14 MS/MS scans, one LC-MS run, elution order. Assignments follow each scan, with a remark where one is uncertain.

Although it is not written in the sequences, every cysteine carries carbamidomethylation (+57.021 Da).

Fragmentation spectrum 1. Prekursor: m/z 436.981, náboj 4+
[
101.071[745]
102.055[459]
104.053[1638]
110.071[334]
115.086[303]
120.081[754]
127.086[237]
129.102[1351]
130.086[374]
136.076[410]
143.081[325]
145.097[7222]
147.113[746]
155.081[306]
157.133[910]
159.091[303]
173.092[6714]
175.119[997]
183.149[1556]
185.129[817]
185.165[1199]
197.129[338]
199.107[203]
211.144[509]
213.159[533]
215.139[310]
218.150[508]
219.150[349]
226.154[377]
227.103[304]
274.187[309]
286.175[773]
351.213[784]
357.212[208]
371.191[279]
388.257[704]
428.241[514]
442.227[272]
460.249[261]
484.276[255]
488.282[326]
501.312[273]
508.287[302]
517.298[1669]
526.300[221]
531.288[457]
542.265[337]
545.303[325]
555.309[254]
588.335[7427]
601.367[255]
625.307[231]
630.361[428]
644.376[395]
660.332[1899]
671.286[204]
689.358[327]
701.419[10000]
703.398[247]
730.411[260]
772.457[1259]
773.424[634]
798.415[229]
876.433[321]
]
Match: PLPKPEPGMSGQELHK
Confidence in the match: highly likely, 90%
Competing matches: none
Theoretical neutral mass: 1743.8978 Da
Ions assigned: 104.05 (imm(M)), 183.15 (a2), 129.10 (y1-H2O), 147.11 (y1), 101.07 (imm(Q)), 211.14 (b2), 102.06 (imm(E)), 644.38 (b6-H2O), 130.09 (y1-NH3), 542.27 (y10++), 110.07 (imm(H)), 508.29 (y4-H2O), 798.42 (y7), 526.30 (y4)

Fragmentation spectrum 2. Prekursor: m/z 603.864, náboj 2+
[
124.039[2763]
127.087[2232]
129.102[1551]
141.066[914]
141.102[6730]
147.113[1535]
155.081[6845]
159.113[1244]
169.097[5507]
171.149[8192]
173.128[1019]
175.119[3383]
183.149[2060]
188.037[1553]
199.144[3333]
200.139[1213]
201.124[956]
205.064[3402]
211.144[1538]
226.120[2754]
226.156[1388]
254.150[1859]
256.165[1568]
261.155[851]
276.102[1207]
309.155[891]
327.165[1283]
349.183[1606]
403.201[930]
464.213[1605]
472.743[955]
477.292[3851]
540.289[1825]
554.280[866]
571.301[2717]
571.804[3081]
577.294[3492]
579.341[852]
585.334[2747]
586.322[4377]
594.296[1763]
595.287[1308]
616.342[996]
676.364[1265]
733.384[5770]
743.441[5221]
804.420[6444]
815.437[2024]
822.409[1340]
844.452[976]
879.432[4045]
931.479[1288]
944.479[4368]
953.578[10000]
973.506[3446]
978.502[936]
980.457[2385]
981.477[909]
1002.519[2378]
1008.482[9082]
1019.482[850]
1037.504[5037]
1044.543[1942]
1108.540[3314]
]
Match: GPVPLPTRIEK
Confidence in the match: highly likely, 90%
Competing matches: none
Theoretical neutral mass: 1205.7132 Da
Taxon: Rhizobium johnstonii
Ions assigned: 953.58 (y8), 155.08 (b2), 743.44 (y6), 477.29 (y8++), 127.09 (a2), 254.15 (b3), 129.10 (y1-H2O), 147.11 (y1), 226.16 (a3)
Another precursor seems to contribute: VVGM[+15.9949]AGVLDSSR (2+, m/z 603.81): 175.12 (y1), 199.14 (b2), 256.17 (b3), 349.18 (y3), 403.20 (b4), 464.21 (y4), 577.29 (y5), 676.36 (y6), 733.38 (y7), 804.42 (y8), 1008.48 (y10)

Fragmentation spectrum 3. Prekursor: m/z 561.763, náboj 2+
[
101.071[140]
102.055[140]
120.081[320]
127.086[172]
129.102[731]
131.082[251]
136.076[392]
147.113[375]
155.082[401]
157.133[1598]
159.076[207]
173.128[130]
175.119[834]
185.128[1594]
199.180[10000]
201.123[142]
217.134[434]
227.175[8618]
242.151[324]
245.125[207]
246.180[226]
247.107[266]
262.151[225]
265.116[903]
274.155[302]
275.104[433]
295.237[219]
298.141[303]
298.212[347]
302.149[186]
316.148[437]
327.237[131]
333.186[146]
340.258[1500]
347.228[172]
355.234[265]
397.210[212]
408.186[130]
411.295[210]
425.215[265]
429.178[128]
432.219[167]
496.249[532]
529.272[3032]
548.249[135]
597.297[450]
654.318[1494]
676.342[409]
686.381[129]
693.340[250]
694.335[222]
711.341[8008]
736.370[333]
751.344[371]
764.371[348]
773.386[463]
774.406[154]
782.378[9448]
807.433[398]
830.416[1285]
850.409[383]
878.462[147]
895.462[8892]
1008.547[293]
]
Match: EYGPFPGAER
Confidence in the match: highly likely, 90%
Competing matches: none
Theoretical neutral mass: 1121.5142 Da
Ions assigned: 529.27 (y5), 830.42 (y8), 265.12 (a2), 175.12 (y1), 773.39 (y7), 275.10 (b2-H2O), 676.34 (y6), 136.08 (imm(Y)), 120.08 (imm(F)), 432.22 (y4), 102.06 (a1), 429.18 (b4-H2O)

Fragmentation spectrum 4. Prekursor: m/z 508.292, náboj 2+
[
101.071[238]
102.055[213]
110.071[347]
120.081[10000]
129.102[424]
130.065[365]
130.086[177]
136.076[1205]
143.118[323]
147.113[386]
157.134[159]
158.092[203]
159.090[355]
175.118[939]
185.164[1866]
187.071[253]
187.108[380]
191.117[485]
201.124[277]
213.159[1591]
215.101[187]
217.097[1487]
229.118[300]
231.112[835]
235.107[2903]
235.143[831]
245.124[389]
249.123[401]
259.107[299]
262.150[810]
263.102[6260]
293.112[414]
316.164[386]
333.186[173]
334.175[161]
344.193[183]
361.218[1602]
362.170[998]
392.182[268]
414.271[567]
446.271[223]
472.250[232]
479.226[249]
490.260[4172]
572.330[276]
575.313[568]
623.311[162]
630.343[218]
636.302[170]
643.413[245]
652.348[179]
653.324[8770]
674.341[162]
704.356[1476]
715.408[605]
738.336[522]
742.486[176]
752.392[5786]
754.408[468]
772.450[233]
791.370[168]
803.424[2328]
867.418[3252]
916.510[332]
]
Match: VLVEELASR
Confidence in the match: almost certain, 99%
Competing matches: none
Theoretical neutral mass: 1014.5710 Da
Ions assigned: 803.42 (y7), 185.16 (a2), 213.16 (b2), 704.36 (y6), 175.12 (y1), 262.15 (y2), 575.31 (y5), 245.12 (y2-NH3), 316.16 (y3-NH3), 916.51 (y8), 446.27 (y4), 102.06 (imm(E)), 158.09 (y1-NH3), 333.19 (y3)
Another precursor seems to contribute: FDVYEVSR (2+, m/z 507.75): 263.10 (b2), 361.22 (y3), 362.17 (b3), 490.26 (y4), 653.32 (y5), 752.39 (y6), 867.42 (y7)

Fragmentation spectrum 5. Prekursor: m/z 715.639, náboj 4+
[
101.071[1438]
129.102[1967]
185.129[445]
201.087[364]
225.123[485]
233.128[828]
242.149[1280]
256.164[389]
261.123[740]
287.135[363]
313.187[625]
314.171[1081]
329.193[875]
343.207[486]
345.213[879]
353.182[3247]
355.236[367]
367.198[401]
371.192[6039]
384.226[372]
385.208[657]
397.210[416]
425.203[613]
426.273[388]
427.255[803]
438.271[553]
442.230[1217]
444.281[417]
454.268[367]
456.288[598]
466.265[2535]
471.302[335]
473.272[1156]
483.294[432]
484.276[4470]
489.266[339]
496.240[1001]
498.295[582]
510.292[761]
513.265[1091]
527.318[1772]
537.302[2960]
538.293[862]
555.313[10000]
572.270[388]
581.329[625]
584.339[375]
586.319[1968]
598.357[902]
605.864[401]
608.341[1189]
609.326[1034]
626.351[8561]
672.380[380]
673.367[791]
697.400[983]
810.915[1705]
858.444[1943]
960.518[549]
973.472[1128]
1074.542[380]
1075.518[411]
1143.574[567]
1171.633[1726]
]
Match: KVIDAVEENKIPTVFSESTVSDKPAR
Confidence in the match: about even, 55%
Competing matches: KVIDAVKENQIPTVFSESTVSDKPAR with an M+1 precursor, less likely, 35%
Ions assigned (top candidate): 858.44 (y16-H2O++), 527.32 (b5), 810.92 (y15++), 673.37 (y6), 510.29 (b5-NH3), 456.29 (b4), 438.27 (b4-H2O), 960.52 (y9), 343.21 (y3), 225.12 (y6+++), 471.30 (y4)
Another precursor seems to contribute: GGATGLDPSFGPPTR (2+, m/z 715.36): 287.14 (b4), 572.27 (b7), 973.47 (y9), 1143.57 (y11)

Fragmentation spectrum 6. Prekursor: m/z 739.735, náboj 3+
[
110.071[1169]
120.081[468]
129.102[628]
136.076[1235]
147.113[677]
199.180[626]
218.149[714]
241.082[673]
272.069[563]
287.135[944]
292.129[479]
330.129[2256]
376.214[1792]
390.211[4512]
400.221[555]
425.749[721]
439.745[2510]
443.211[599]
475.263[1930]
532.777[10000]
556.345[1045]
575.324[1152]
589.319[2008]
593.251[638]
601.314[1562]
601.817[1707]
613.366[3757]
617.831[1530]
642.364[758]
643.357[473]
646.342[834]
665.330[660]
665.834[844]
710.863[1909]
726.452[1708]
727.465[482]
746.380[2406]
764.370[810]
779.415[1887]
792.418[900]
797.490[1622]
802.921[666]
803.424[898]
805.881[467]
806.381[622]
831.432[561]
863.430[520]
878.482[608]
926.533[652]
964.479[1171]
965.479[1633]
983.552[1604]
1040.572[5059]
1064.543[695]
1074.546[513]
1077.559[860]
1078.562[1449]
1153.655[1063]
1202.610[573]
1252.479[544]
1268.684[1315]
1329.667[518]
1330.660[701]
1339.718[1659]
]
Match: IRDLSGHVADIGGEAIGPAGLAK
Confidence in the match: almost certain, 99%
Competing matches: none
Theoretical neutral mass: 2216.1913 Da
Ions assigned: 532.78 (b10++), 1040.57 (y12), 390.21 (b7++), 613.37 (y7), 439.75 (b8++), 746.38 (b15++), 589.32 (b11++), 475.26 (b9++), 710.86 (b14++), 779.42 (b7), 726.45 (y8), 1339.72 (y15), 797.49 (y9), 983.55 (y11), 617.83 (b12++), 1268.68 (y14), 110.07 (imm(H)), 1153.66 (y13), 556.35 (y6), 803.42 (b16++ isotope), 646.34 (b13++), 218.15 (y2), 1064.54 (b10), 147.11 (y1), 802.92 (b16++), 926.53 (y10), 129.10 (y1-H2O), 878.48 (b8), 831.43 (b17++)

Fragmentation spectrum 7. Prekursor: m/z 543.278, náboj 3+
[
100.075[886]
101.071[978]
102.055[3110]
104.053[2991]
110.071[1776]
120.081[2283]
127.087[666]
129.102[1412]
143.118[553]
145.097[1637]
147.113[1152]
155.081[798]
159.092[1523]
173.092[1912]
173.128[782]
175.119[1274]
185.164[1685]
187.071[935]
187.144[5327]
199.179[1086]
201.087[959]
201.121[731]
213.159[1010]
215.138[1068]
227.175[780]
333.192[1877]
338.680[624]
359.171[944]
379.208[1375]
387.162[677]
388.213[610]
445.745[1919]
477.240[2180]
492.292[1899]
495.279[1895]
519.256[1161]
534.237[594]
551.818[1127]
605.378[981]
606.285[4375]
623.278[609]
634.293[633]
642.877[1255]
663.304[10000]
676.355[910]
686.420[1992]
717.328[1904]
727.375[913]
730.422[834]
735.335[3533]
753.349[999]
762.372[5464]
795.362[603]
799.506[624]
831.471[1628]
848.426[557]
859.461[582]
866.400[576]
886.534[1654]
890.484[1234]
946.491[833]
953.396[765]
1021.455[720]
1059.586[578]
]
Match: QAGFFTTIVGESSQR
Confidence in the match: highly likely, 90%
Competing matches: none
Theoretical neutral mass: 1626.8002 Da
Ions assigned: 663.30 (y6), 762.37 (y7), 606.29 (y5), 735.34 (b7-H2O), 102.06 (imm(E)), 120.08 (imm(F)), 477.24 (y4), 175.12 (y1), 753.35 (b7), 101.07 (a1), 387.16 (b4-NH3), 634.29 (b6-H2O), 534.24 (b5-NH3), 848.43 (b8-H2O)
Another precursor seems to contribute: ATGEAHLDPEILFGR (3+, m/z 542.61): 173.09 (b2), 379.21 (y3), 492.29 (y4), 605.38 (y5), 795.36 (b8), 831.47 (y7), 946.49 (y8), 1021.46 (b10), 1059.59 (y9)

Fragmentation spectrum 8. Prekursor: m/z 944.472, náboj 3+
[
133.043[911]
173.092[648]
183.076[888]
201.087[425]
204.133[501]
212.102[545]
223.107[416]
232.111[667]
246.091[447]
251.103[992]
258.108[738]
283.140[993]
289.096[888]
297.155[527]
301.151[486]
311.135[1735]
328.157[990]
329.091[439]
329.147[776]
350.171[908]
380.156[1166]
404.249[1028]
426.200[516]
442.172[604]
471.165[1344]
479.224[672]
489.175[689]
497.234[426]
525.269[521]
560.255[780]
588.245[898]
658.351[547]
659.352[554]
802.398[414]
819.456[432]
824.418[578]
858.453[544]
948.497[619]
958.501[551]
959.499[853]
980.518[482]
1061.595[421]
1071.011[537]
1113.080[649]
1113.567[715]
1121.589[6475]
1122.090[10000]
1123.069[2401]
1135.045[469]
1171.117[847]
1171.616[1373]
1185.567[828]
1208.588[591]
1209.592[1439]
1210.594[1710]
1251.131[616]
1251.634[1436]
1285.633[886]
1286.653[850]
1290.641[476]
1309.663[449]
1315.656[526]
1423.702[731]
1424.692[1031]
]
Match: ESGACVPADVQALDKNDIETNTVSLGK
Confidence in the match: about even, 60%
Competing matches: none
Ions assigned: 404.25 (y4), 133.04 (imm(C(cam))), 948.50 (y9), 204.13 (y2), 1290.64 (y12), 819.46 (y8), 1061.60 (y10)

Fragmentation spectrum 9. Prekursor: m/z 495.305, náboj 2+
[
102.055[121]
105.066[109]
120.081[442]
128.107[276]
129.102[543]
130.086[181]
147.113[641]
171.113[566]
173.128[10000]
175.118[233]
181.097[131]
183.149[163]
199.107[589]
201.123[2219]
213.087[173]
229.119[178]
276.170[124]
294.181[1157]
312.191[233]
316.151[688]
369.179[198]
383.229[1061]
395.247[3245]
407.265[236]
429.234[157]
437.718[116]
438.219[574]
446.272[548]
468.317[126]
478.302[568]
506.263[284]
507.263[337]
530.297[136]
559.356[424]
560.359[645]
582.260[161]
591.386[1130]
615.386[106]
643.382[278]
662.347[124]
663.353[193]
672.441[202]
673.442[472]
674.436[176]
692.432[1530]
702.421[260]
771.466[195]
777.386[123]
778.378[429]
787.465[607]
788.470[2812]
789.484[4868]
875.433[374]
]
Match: SIPTLAIFK
Confidence in the match: almost certain, 99%
Competing matches: none
Theoretical neutral mass: 988.5957 Da
Ions assigned: 173.13 (a2), 789.48 (y7), 395.25 (y7++), 201.12 (b2), 692.43 (y6), 294.18 (y2), 591.39 (y5), 383.23 (internal-PTLA), 147.11 (y1), 199.11 (internal-PT), 478.30 (y4), 171.11 (internal-PT-CO), 129.10 (y1-H2O), 120.08 (imm(F)), 643.38 (internal-PTLAIF), 407.27 (y3), 312.19 (internal-IPT), 130.09 (y1-NH3), 181.10 (internal-PT-H2O), 276.17 (y2-H2O)
Another precursor seems to contribute: SIDLLSLAR (2+, m/z 494.30): 175.12 (y1), 316.15 (b3), 429.23 (b4), 446.27 (y4), 559.36 (y5), 672.44 (y6), 787.47 (y7)

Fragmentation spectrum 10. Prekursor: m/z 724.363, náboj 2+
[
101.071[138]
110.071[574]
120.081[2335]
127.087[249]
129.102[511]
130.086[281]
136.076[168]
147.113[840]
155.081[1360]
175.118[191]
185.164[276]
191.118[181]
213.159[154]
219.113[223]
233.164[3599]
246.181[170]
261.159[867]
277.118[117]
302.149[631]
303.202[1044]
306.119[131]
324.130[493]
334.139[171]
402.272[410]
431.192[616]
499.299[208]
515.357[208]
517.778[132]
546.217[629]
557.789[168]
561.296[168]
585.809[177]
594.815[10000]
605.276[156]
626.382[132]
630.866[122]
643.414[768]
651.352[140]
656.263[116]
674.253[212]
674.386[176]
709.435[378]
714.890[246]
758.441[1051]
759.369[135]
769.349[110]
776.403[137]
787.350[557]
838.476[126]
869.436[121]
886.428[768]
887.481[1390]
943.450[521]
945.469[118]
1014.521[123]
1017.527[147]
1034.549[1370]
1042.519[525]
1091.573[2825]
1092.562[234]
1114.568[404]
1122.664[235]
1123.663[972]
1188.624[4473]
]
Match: FADPDDLIDTVAR
Confidence in the match: highly likely, 90%
Competing matches: none
Theoretical neutral mass: 1446.6991 Da
Ions assigned: 120.08 (imm(F)), 546.22 (b5), 431.19 (b4), 1114.57 (y10), 219.11 (b2), 175.12 (y1), 191.12 (a2), 674.39 (y6), 334.14 (b3), 557.79 (y10++), 561.30 (y5), 1017.53 (y9)
Another precursor seems to contribute: FIPGFEDQLVGVK (2+, m/z 724.89): 147.11 (y1), 246.18 (y2), 261.16 (b2), 303.20 (y3), 402.27 (y4), 515.36 (y5), 643.41 (y6), 758.44 (y7), 887.48 (y8), 1034.55 (y9), 1091.57 (y10), 1188.62 (y11)

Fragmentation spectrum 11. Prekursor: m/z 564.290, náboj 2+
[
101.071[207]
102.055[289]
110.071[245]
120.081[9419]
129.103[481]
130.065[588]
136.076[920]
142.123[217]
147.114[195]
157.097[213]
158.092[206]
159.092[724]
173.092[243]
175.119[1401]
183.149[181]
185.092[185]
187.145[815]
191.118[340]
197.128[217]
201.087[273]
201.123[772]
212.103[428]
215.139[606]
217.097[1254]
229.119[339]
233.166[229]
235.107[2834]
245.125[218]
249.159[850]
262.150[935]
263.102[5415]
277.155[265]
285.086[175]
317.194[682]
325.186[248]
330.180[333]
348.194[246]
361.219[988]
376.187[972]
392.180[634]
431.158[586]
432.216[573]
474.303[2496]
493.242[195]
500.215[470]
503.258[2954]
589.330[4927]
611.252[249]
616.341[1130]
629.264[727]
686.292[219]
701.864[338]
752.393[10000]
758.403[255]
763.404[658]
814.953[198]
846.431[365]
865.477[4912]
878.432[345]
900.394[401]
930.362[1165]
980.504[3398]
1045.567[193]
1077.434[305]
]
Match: FDIYDLVSR
Confidence in the match: almost certain, 99%
Competing matches: none
Theoretical neutral mass: 1126.5659 Da
Ions assigned: 752.39 (y6), 120.08 (imm(F)), 263.10 (b2), 589.33 (y5), 865.48 (y7), 980.50 (y8), 235.11 (a2), 474.30 (y4), 175.12 (y1), 361.22 (y3), 376.19 (b3), 262.15 (y2), 136.08 (imm(Y)), 249.16 (internal-IY-CO), 201.12 (internal-DI-CO), 392.18 (internal-DIY), 229.12 (internal-DI), 277.16 (internal-IY), 348.19 (a3), 245.13 (y2-NH3), 158.09 (y1-NH3)
Another precursor seems to contribute: M[+15.9949]PDAPTWDFIADAAR (3+, m/z 564.93): 317.19 (y3), 431.16 (b4), 432.22 (y4), 503.26 (y5), 616.34 (y6), 629.26 (b6), 763.40 (y7), 878.43 (y8), 930.36 (b8), 1077.43 (b9)

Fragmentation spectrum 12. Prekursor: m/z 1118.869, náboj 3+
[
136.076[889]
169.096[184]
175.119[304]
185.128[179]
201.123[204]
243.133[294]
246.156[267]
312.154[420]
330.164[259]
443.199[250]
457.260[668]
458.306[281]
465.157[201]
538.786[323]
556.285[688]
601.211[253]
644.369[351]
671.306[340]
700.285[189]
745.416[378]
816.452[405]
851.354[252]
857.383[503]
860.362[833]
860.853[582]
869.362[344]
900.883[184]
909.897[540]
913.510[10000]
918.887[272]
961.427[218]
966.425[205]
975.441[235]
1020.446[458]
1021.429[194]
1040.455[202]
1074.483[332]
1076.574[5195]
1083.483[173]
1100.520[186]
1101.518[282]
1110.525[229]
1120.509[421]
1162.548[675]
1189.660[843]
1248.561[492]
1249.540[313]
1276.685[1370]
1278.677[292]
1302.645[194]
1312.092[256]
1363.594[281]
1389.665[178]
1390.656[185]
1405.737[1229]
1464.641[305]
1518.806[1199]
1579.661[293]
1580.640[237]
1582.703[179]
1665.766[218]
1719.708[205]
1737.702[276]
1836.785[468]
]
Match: ASHFIDGEYVEDTDGTVIESLYPATGEVIAR
Confidence in the match: almost certain, 99%
Competing matches: none
Theoretical neutral mass: 3353.5939 Da
Ions assigned: 913.51 (y9), 1076.57 (y10), 1276.69 (y12), 1405.74 (y13), 1518.81 (y14), 136.08 (imm(Y)), 1189.66 (y11), 860.36 (b16-H2O++), 556.29 (b5), 457.26 (y9++), 909.90 (b17-H2O++), 857.38 (b8), 1248.56 (b11), 1836.79 (b17), 1020.45 (b9), 312.15 (internal-IES-H2O), 816.45 (y8), 745.42 (y7), 644.37 (y6), 869.36 (b16++), 671.31 (b6), 1074.48 (b20-H2O++), 538.79 (y10++), 1464.64 (b13), 175.12 (y1), 243.13 (internal-IE), 1579.66 (b14), 1101.52 (b10-H2O), 1363.59 (b12), 458.31 (y4), 1737.70 (b16), 918.89 (b17++), 246.16 (y2), 330.16 (internal-IES), 443.20 (b4), 975.44 (b18++), 1719.71 (b16-H2O), 966.43 (b18-H2O++), 201.12 (internal-TV), 465.16 (internal-DGEY), 169.10 (internal-PA), 185.13 (internal-IA), 1083.48 (b20++)

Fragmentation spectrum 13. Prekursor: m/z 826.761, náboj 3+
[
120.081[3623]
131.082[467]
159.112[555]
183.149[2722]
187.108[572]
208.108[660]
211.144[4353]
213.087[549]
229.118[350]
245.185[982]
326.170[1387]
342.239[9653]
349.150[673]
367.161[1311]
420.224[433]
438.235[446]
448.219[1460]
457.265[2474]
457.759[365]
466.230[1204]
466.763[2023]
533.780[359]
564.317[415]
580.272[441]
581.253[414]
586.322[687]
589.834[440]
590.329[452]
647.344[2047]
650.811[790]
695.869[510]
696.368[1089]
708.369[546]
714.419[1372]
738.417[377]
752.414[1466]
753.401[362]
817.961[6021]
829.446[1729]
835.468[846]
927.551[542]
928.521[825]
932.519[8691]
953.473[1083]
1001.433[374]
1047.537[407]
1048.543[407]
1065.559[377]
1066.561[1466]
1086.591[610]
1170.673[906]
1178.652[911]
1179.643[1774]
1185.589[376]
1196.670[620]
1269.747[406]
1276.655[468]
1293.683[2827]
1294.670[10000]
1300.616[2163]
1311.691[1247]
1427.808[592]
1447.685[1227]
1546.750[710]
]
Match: SVIQSTHFDGLDFVPGTIELFR
Confidence in the match: highly likely, 90%
Competing matches: none
Theoretical neutral mass: 2477.2591 Da
Taxon: Rhizobium johnstonii
Ions assigned: 932.52 (y8), 120.08 (imm(F)), 1293.68 (y11), 1300.62 (b12), 647.34 (y11++), 466.76 (y8++), 1447.69 (b13), 1178.65 (y10), 835.47 (y7), 650.81 (b12++), 1546.75 (b14), 187.11 (b2), 159.11 (a2), 1276.66 (y11-NH3), 589.83 (y10++), 564.32 (y4), 1185.59 (b11), 457.76 (y8-H2O++)
Another precursor seems to contribute: QPGTVDKPFLLDPLL (2+, m/z 826.97): 245.19 (y2), 342.24 (y3), 457.27 (y4), 927.55 (y8), 1170.67 (y10), 1196.67 (b11), 1269.75 (y11), 1311.69 (b12), 1427.81 (y13)

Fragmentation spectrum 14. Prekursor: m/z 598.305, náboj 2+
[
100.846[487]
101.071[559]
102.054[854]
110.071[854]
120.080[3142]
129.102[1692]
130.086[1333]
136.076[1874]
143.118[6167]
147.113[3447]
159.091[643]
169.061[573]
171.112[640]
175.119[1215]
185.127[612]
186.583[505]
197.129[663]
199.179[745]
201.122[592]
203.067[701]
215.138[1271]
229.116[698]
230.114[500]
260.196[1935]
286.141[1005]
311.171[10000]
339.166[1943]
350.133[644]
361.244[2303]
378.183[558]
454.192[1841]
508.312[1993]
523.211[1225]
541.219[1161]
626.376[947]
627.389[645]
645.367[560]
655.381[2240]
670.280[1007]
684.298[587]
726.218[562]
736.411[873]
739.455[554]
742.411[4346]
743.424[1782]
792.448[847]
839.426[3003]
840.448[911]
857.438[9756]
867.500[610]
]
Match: [-17.0265]-QGGIDSFFTIK
Confidence in the match: almost certain, 99%
Competing matches: none
Theoretical neutral mass: 1194.5921 Da
Ions assigned: 311.17 (a4), 857.44 (y7), 143.12 (internal-GI-CO), 742.41 (y6), 147.11 (y1), 120.08 (imm(F)), 839.43 (y7-H2O), 361.24 (y3), 655.38 (y5), 508.31 (y4), 339.17 (b4), 260.20 (y2), 454.19 (b5), 129.10 (y1-H2O), 130.09 (y1-NH3), 215.14 (internal-TI), 523.21 (b6-H2O), 541.22 (b6), 670.28 (b7-H2O), 286.14 (internal-GID), 203.07 (internal-DS), 229.12 (internal-ID), 197.13 (internal-TI-H2O), 350.13 (internal-DSF), 171.11 (internal-GI), 201.12 (internal-ID-CO), 169.06 (b2), 101.07 (imm(Q))

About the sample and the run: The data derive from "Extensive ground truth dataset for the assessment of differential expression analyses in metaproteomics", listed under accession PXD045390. Digestion: trypsin. The mass spectrometer used was Orbitrap Exploris 480, with HCD as the fragmentation method.